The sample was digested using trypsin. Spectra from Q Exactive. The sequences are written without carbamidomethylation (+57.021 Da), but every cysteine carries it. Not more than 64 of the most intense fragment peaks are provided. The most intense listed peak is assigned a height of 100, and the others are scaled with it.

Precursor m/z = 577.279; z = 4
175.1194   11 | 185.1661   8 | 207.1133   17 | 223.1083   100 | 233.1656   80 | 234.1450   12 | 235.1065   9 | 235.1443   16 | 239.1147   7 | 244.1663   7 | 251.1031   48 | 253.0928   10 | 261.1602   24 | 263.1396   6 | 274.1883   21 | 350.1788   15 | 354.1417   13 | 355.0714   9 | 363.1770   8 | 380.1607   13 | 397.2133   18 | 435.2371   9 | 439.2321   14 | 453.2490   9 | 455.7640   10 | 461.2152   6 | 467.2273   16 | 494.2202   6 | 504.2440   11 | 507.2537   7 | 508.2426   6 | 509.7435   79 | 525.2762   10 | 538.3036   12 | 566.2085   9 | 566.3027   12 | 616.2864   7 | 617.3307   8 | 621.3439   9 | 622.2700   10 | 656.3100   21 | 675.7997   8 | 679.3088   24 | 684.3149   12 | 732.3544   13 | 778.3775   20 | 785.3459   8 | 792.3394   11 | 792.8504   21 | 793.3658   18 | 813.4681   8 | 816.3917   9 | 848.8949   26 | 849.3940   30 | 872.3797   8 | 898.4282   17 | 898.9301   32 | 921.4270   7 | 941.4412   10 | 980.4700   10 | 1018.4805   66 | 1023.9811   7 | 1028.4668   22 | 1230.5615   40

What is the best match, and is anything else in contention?
IFSYVLTDHPDPGAHMQYSK (prob. 0.99)

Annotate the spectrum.
207.11 FS-CO internal | 223.11 SY-CO internal | 233.17 a2 | 234.15 y2 | 235.11 FS internal | 251.10 SY internal | 253.09 DH internal | 261.16 b2 | 263.14 y4^2 | 354.14 TDH internal | 363.18 PGAH internal | 397.21 y3 | 461.22 y8^2 | 467.23 LTDH internal | 494.22 PGAHM internal | 507.25 y4-H2O | 508.24 y4-NH3 | 509.74 y9^2 | 656.31 y5 | 675.80 y12-NH3^2 | 684.31 y12^2 | 793.37 y6 | 848.89 y15^2 | 849.39 y15^2 iso1 | 898.43 y16^2 | 898.93 y16^2 iso1 | 921.43 y8 | 1018.48 y9 | 1028.47 b18-NH3^2 | 1230.56 y11
Likely also present: THTIPALDM[Oxidation]DLDDVR/3 at m/z 576.61, with 175.12 y1 | 239.11 b2 | 274.19 y2 | 453.25 b4 | 504.24 y4 | 617.33 y5 | 732.35 y6